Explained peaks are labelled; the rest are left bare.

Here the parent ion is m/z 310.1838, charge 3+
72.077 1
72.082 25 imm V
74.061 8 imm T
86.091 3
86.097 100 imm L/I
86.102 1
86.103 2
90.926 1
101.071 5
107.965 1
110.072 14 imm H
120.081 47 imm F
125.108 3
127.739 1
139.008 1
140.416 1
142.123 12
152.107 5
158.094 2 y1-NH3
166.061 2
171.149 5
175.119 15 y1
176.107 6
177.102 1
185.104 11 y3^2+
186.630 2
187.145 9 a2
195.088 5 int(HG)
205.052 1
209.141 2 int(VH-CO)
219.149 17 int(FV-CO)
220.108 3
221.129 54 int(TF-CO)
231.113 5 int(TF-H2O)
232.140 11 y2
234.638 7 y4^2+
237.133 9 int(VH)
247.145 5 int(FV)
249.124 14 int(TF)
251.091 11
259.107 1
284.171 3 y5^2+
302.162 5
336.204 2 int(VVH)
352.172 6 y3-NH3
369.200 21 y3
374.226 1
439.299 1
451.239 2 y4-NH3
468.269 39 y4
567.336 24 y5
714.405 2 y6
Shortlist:
1) LTFVVHGR - 99%
Mods: none
Elemental formula: C43H69N13O10
Precursor error: +0.6 ppm
Intensity explained: 86%
Protein match: 12S seed storage protein CRB (CRB, P15456)
Position in protein: 89-96
Species: Arabidopsis thaliana
Order not fixed by the main ion series: L1-T2

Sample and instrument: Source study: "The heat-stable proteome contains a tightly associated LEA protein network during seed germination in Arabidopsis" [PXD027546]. Sample organism: Arabidopsis thaliana. Heat-stable protein fraction (95 °C, 10 min); filter-aided urea digestion with trypsin/Lys-C; C18 desalting; nanoLC on a PepMap C18 25 cm column with a 120 min gradient; Q Exactive HF, data-dependent top-10 positive-mode acquisition. Conditions of this sample: strain: Col-0; genotype: wild type; extract: heat-stable protein fraction. The peptides come from proteins digested with trypsin. Recorded with HCD fragmentation (instrument: Q Exactive HF).